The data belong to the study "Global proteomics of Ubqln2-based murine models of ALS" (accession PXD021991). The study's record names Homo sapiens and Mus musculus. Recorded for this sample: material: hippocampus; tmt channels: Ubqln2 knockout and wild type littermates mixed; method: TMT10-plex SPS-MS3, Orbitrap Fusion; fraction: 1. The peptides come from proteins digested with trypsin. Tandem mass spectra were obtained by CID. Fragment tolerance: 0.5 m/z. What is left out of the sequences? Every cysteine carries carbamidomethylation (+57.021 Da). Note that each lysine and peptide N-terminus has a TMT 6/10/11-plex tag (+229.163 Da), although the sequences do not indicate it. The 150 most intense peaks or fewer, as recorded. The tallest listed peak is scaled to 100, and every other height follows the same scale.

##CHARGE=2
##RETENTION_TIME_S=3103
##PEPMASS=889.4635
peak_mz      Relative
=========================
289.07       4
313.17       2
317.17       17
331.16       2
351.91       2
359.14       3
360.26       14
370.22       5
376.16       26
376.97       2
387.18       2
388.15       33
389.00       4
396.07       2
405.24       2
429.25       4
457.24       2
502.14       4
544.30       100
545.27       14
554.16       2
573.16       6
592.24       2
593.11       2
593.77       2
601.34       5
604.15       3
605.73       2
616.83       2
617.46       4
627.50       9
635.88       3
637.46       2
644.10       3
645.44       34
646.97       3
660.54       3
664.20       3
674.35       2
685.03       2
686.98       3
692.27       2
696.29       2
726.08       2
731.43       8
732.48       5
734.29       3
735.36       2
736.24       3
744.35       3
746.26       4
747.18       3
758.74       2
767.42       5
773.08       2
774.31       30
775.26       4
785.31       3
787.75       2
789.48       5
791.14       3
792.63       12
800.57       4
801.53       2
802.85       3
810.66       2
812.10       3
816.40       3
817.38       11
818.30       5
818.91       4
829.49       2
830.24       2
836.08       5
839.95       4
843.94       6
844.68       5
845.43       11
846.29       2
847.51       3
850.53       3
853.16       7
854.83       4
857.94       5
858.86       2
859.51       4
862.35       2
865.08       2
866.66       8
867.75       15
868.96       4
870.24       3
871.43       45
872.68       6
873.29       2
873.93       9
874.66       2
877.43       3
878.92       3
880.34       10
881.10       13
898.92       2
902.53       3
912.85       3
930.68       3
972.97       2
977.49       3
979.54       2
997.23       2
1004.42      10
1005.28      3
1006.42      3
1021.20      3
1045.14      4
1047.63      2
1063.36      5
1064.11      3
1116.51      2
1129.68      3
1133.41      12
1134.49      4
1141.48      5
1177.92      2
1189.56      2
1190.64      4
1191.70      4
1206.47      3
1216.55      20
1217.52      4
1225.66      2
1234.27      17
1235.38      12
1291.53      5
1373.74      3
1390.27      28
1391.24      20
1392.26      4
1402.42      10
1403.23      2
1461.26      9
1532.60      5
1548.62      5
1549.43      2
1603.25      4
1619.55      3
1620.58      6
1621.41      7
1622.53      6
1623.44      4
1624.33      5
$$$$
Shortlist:
* SAPCEDPFTPAK | 99%
Error: +0.1 ppm; Intensity explained: 48%; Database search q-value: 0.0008; Species: Mus musculus; Observed mass: 1776.912 Da
Peak annotations: 544.30 is y3; 871.43 is b6-H2O or y6-H2O; 645.44 is y4; 388.15 is b2; 774.31 is b5; 376.16 is y1; 1216.55 is b9-H2O; 1234.27 is b9; 317.17 is b1; 545.27 is y3 iso1; 360.26 is a2; 1133.41 is y8 or b8; 1235.38 is b9 iso1; 792.63 is y5; 1402.42 is b11; 880.34 is p-H2O++; 1004.42 is y7; 370.22 is b2-H2O; 1217.52 is b9-H2O iso1; 746.26 is a5; 429.25 is y2-H2O; 389.00 is b2 iso1; 289.07 is a1; 775.26 is b5 iso1; 1005.28 is y7 iso1; 359.14 is y1-NH3; 376.97 is y1 iso1; 1403.23 is b11 iso1